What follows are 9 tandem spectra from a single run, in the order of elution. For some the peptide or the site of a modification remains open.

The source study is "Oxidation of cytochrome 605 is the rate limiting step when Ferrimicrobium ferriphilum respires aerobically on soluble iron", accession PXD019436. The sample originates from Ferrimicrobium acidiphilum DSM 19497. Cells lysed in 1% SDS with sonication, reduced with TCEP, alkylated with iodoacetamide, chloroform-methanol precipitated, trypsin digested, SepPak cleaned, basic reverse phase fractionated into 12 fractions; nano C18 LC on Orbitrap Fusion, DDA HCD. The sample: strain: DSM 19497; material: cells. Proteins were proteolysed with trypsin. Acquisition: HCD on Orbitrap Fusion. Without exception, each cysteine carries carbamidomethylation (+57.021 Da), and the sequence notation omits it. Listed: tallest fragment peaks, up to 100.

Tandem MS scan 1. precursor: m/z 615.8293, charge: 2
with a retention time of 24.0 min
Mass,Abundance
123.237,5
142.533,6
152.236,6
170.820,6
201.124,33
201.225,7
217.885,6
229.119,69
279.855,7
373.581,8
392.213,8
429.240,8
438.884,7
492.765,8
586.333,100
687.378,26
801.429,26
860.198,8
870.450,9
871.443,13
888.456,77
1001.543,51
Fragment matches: [(586.333, "y6"), (687.378, "y7"), (801.429, "y8"), (888.456, "y9"), (1001.543, "y10"), (229.119, "b2"), (429.240, "b4"), (392.213, "y8-H2O 2+"), (870.450, "y9-H2O"), (492.765, "y10-NH3 2+"), (201.124, "a2")]
Interpretation: VELSNTPGSLGR selected as M+1
Probability: 90%
Elemental formula: C51H88N16O19
Monoisotopic mass: 1228.6412 Da
Order not shown by the fragments: V1-E2, P7-R12

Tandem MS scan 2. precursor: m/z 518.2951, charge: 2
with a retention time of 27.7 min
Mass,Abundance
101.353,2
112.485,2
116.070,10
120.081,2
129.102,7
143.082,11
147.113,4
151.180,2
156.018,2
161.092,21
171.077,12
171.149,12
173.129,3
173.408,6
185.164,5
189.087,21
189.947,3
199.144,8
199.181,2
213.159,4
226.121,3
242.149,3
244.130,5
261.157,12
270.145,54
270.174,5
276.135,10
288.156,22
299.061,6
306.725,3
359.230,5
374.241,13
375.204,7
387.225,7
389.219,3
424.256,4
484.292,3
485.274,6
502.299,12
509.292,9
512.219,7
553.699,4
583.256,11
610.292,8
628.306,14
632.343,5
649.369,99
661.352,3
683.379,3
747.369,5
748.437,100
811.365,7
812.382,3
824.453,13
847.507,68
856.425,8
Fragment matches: [(147.113, "y1"), (261.157, "y2"), (374.241, "y3"), (502.299, "y4"), (649.369, "y5"), (748.437, "y6"), (847.507, "y7"), (424.256, "y7 2+"), (189.087, "b2"), (288.156, "b3"), (387.225, "b4"), (129.102, "y1-H2O"), (244.130, "y2-NH3"), (484.292, "y4-H2O"), (485.274, "y4-NH3"), (632.343, "y5-NH3"), (171.077, "b2-H2O"), (270.145, "b3-H2O"), (161.092, "a2"), (359.230, "a4"), (509.292, "prec-H2O 2+"), (171.149, "int(VV-CO)"), (199.144, "int(VV)"), (242.149, "int(QL)"), (276.135, "int(FQ)"), (375.204, "int(VFQ)"), (389.219, "int(FQL)"), (120.081, "imm. F")]
Interpretation: STVVFQLNK
Probability: 99%
Elemental formula: C47H78N12O14
Monoisotopic mass: 1034.5760 Da
Error: -0.4 ppm
Order not shown by the fragments: S1-T2

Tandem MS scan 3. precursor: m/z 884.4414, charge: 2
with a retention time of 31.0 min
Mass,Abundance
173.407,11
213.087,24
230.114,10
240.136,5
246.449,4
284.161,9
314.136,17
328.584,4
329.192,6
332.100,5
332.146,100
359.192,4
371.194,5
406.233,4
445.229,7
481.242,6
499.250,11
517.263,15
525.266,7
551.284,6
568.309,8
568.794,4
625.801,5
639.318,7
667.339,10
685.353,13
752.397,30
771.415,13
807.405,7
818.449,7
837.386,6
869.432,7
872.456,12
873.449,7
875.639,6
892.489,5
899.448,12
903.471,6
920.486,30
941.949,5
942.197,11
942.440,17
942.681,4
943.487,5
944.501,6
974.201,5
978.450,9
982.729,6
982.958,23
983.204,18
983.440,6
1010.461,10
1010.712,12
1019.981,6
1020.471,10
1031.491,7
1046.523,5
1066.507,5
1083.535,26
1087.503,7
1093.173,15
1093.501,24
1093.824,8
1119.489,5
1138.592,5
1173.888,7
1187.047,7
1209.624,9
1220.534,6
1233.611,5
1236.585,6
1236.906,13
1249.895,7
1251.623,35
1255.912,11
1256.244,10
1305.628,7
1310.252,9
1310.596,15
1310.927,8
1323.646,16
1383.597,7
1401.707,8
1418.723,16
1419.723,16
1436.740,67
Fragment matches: [(332.146, "y3"), (445.229, "y4"), (899.448, "y9"), (1083.535, "y11"), (1251.623, "y13"), (517.263, "b5"), (685.353, "b7"), (869.432, "b9"), (1209.624, "b13"), (1323.646, "b14"), (1436.740, "b15"), (314.136, "y3-H2O"), (1066.507, "y11-NH3"), (1233.611, "y13-H2O"), (284.161, "b3-H2O"), (371.194, "b4-H2O"), (499.250, "b5-H2O"), (667.339, "b7-H2O"), (1418.723, "b15-H2O"), (1419.723, "b15-NH3"), (213.087, "int(PD)"), (525.266, "int(PSPTAA)"), (551.284, "int(PAPSPT)"), (568.309, "int(PTAANL)")]
Interpretation: TSLSQPAPSPTAANLPDT
Probability: 90%
Elemental formula: C75H122N20O29
Monoisotopic mass: 1766.8687 Da
Error: -0.2 ppm
Order not shown by the fragments: T1-Q5, P6-A7, P8-S9, P10-A13, P16-T18

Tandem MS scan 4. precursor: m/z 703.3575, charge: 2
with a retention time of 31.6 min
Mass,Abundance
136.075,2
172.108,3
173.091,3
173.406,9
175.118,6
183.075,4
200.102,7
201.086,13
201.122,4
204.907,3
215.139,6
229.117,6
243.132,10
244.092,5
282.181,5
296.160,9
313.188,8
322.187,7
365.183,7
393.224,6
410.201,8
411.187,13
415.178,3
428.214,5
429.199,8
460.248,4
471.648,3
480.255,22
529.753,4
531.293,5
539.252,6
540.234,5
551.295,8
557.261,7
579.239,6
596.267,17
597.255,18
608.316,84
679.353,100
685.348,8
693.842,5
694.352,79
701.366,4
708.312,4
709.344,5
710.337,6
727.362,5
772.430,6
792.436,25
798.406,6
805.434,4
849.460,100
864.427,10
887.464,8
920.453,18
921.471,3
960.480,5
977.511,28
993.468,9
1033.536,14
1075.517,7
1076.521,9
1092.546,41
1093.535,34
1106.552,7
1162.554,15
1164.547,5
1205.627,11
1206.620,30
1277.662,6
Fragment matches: [(175.118, "y1"), (322.187, "y2"), (393.224, "y3"), (480.255, "y4"), (551.295, "y5"), (608.316, "y6"), (679.353, "y7"), (792.436, "y8"), (849.460, "y9"), (977.511, "y10"), (1092.546, "y11"), (1205.627, "y12"), (201.086, "b2"), (429.199, "b4"), (557.261, "b5"), (727.362, "b7"), (798.406, "b8"), (960.480, "y10-NH3"), (1075.517, "y11-NH3"), (183.075, "b2-H2O"), (296.160, "b3-H2O"), (411.187, "b4-H2O"), (539.252, "b5-H2O"), (540.234, "b5-NH3"), (596.267, "b6-H2O"), (597.255, "b6-NH3"), (709.344, "b7-H2O"), (710.337, "b7-NH3"), (173.091, "a2"), (694.352, "prec-H2O 2+"), (200.102, "int(AGA)"), (201.122, "int(LD-CO)"), (229.117, "int(LD)"), (244.092, "int(DQ)"), (313.188, "int(LAGA)"), (428.214, "int(ALDQ)")]
Interpretation: Q(deam)ALDQGLAGASAFR
Probability: 70%
Not ruled out: QALDQ(deam)GLAGASAFR (20%)
The doubt is over which residue is modified.

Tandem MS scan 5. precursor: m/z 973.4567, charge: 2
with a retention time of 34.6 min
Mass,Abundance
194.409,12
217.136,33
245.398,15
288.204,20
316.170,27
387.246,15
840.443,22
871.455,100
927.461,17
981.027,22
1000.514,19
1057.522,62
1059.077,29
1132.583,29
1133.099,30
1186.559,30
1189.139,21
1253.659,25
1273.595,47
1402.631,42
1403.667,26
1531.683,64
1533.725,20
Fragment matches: [(288.204, "y2"), (871.455, "y7"), (1057.522, "y9"), (1186.559, "y10"), (1273.595, "y11"), (1402.631, "y12"), (1531.683, "y13"), (316.170, "b3"), (217.136, "a2")]
Interpretation: MIAVEESEGEPEQ(deam)IDLR
Probability: 90%
Elemental formula: C81H132N20O33S
Monoisotopic mass: 1944.8986 Da
Error: +0.1 ppm
Order not shown by the fragments: M1-A3, G9-E10, P11-D15, L16-R17

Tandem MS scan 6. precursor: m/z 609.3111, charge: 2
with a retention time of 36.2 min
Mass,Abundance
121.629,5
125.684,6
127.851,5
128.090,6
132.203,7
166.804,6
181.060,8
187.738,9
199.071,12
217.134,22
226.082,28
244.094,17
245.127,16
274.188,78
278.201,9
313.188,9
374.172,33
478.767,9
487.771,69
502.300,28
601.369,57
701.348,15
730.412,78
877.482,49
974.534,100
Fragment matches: [(274.188, "y2"), (502.300, "y4"), (601.369, "y5"), (730.412, "y6"), (877.482, "y7"), (974.534, "y8"), (487.771, "y8 2+"), (244.094, "b2"), (478.767, "y8-H2O 2+"), (226.082, "b2-H2O"), (217.134, "int(PF-CO)"), (245.127, "int(PF)"), (374.172, "int(PFQ(deam))"), (701.348, "int(PFQ(deam)VID)")]
Interpretation: ENPFQ(deam)VIDVR
Probability: 99%
Elemental formula: C54H84N14O18
Monoisotopic mass: 1216.6088 Da
Error: -0.9 ppm
Order not shown by the fragments: E1-N2, I7-D8, V9-R10

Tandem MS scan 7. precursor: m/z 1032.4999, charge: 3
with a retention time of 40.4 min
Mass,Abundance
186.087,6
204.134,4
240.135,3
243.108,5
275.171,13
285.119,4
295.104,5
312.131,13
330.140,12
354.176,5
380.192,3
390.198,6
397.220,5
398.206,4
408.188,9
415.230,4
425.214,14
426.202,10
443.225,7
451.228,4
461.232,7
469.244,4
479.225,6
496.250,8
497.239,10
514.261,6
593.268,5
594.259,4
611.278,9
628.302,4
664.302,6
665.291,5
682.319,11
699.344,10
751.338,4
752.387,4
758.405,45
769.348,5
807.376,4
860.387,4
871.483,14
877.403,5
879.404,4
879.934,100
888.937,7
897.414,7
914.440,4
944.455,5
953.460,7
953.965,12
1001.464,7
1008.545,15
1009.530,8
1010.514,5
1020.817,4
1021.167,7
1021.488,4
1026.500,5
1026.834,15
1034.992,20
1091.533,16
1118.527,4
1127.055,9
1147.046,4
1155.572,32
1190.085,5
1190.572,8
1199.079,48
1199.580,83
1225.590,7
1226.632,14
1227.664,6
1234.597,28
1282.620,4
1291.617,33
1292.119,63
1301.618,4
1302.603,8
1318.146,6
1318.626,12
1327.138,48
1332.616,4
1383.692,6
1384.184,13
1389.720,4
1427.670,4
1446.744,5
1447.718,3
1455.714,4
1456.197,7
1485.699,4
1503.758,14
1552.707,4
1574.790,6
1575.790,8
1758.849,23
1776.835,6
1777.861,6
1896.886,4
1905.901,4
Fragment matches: [(204.134, "y2"), (275.171, "y3"), (390.198, "y4"), (461.232, "y5"), (758.405, "y8"), (871.483, "y9"), (1008.545, "y10"), (1226.632, "y12"), (1389.720, "y13"), (1446.744, "y14"), (1503.758, "y15"), (752.387, "y15 2+"), (1574.790, "y16"), (888.937, "y17 2+"), (1905.901, "y18"), (953.460, "y18 2+"), (1034.992, "y19 2+"), (1091.533, "y20 2+"), (1127.055, "y21 2+"), (1155.572, "y22 2+"), (1199.079, "y23 2+"), (1234.597, "y24 2+"), (1291.617, "y25 2+"), (1327.138, "y26 2+"), (1383.692, "y27 2+"), (1455.714, "y29 2+"), (186.087, "b2"), (243.108, "b3"), (330.140, "b4"), (443.225, "b5"), (514.261, "b6"), (628.302, "b7"), (699.344, "b8"), (914.440, "b11"), (1190.572, "b13"), (1318.146, "b26 2+"), (1758.849, "y17-H2O"), (879.934, "y17-H2O 2+"), (944.455, "y18-H2O 2+"), (1118.527, "y21-NH3 2+"), (1147.046, "y22-NH3 2+"), (1190.085, "y23-H2O 2+"), (1225.590, "y24-H2O 2+"), (1282.620, "y25-H2O 2+"), (1318.626, "y26-NH3 2+"), (312.131, "b4-H2O"), (425.214, "b5-H2O"), (426.202, "b5-NH3"), (496.250, "b6-H2O"), (497.239, "b6-NH3"), (611.278, "b7-NH3"), (682.319, "b8-NH3"), (769.348, "b9-NH3"), (897.414, "b11-NH3"), (1301.618, "b14-H2O"), (1302.603, "b14-NH3"), (415.230, "a5"), (1026.500, "prec-H2O 3+"), (1026.834, "prec-NH3 3+"), (953.965, "y18 2+ 13C"), (1199.580, "y23 2+ 13C"), (1292.119, "y25 2+ 13C"), (1384.184, "y27 2+ 13C"), (1575.790, "y16 13C")]
Interpretation: ANGSIANASGALYEW(ox)AGGYAFHLPTVADAGK
Probability: 90%
Elemental formula: C139H203N37O44
Monoisotopic mass: 3094.4785 Da
Error: -0.2 ppm
Order not shown by the fragments: A1-N2, A20-F21, P24-V26, G30-K31

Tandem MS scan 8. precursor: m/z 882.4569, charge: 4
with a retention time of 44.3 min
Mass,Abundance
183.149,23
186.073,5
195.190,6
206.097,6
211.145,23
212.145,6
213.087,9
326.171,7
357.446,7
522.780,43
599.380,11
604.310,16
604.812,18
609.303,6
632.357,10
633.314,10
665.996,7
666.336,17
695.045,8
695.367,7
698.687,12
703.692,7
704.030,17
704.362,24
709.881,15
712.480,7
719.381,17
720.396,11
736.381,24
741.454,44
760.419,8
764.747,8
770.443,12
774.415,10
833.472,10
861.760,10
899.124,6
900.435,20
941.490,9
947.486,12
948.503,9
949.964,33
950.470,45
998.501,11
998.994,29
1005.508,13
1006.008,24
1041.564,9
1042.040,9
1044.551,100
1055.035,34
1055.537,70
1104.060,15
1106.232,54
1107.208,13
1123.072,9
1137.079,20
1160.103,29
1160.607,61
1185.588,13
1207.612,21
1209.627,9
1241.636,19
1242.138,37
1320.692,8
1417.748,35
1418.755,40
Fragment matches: [(632.357, "y5"), (719.381, "y6"), (1044.551, "y9"), (522.780, "y9 2+"), (1207.612, "y10"), (604.310, "y10 2+"), (1320.692, "y11"), (1417.748, "y12"), (211.145, "b2"), (1005.508, "b18 2+"), (1055.035, "b19 2+"), (703.692, "b19 3+"), (1160.103, "b21 2+"), (1241.636, "b22 2+"), (183.149, "a2"), (326.171, "int(EVP)"), (604.812, "y10 2+ 13C"), (704.030, "b19 3+ 13C"), (704.362, "b19 3+ 13C2"), (1006.008, "b18 2+ 13C"), (1055.537, "b19 2+ 13C"), (1160.607, "b21 2+ 13C"), (1242.138, "b22 2+ 13C"), (1418.755, "y12 13C")]
Interpretation: LPPGQYMTDRFPVLHAGEVPIYPDLSAWSLR selected as M+1
Probability: 90%
Elemental formula: C164H245N41O44S
Monoisotopic mass: 3524.7915 Da
Order not shown by the fragments: L1-P2, P3-E18, P23-L25, A27-R31

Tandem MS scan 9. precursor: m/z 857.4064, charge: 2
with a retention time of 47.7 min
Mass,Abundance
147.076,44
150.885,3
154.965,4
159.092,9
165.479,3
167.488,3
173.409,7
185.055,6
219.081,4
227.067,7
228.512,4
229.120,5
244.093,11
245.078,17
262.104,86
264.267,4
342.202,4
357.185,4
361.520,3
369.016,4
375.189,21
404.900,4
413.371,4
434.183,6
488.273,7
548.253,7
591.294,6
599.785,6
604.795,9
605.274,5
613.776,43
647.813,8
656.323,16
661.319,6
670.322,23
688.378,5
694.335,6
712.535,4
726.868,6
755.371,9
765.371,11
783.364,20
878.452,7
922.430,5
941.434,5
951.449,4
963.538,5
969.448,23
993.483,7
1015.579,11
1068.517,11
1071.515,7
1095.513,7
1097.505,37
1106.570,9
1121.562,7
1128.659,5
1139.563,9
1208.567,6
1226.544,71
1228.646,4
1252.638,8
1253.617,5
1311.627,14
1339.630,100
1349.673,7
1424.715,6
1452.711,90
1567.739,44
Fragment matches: [(147.076, "y1"), (262.104, "y2"), (375.189, "y3"), (488.273, "y4"), (1068.517, "y8"), (1139.563, "y9"), (1252.638, "y10"), (219.081, "b2"), (783.364, "b7"), (969.448, "b8"), (1097.505, "b9"), (1226.544, "b10"), (613.776, "b10 2+"), (1339.630, "b11"), (670.322, "b11 2+"), (1452.711, "b12"), (726.868, "b12 2+"), (1567.739, "b13"), (244.093, "y2-H2O"), (245.078, "y2-NH3"), (661.319, "b11-H2O 2+"), (755.371, "a7"), (1311.627, "a11"), (1424.715, "a12"), (229.120, "int(LD)"), (342.202, "int(LLD)"), (159.092, "imm. W")]
Interpretation: MSGWLAHWQELLDQ
Probability: 99%
Elemental formula: C78H112N20O22S
Monoisotopic mass: 1712.7981 Da
Error: +0.1 ppm
Order not shown by the fragments: M1-S2, G3-W4